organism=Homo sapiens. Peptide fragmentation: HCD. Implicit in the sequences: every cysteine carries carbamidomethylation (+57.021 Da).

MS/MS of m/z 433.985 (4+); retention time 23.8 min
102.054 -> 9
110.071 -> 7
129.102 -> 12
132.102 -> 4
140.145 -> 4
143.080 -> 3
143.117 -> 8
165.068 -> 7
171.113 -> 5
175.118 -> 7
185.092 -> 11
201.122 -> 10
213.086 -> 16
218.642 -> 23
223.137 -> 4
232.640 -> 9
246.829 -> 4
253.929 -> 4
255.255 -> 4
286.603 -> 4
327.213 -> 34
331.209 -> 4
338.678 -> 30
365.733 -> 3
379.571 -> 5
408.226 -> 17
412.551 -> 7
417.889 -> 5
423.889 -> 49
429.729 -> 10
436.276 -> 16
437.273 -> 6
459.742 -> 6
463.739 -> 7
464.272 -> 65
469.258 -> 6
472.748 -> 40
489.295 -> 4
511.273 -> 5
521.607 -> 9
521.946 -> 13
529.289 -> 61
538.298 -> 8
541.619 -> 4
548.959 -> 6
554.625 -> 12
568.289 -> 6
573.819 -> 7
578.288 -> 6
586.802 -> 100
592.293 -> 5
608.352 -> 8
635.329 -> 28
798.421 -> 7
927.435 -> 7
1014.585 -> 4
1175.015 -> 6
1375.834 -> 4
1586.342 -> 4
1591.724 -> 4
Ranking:
* AVRHPDIEAQERGVR (prob. 0.99)
Molecular formula: C72H121N27O23
Matched intensity: 75%
Taxon: Homo sapiens
Residues the ladder does not order: A9-R12, G13-V14
Marked peaks:
y10^2+ 586.802
b4 464.272
y9^2+ 529.289
y11^3+ 423.889
y8^2+ 472.748
b3 327.213
b6^2+ 338.678
y11^2+ 635.329
y7^2+ 408.226
int PD 213.086
a4 436.276
y13^3+ iso1 521.946
y14^3+ 554.625
int PD-28 185.092
parent-17^4+ 429.729
y13^3+ 521.607
imm(E) 102.054
b4^2+ 232.640
a2 143.117
y1 175.118
y7-17 798.421
imm(H) 110.071
y8-18^2+ 463.739
b8^2+ 459.742
y10-17^2+ 578.288
b2 171.113
y3 331.209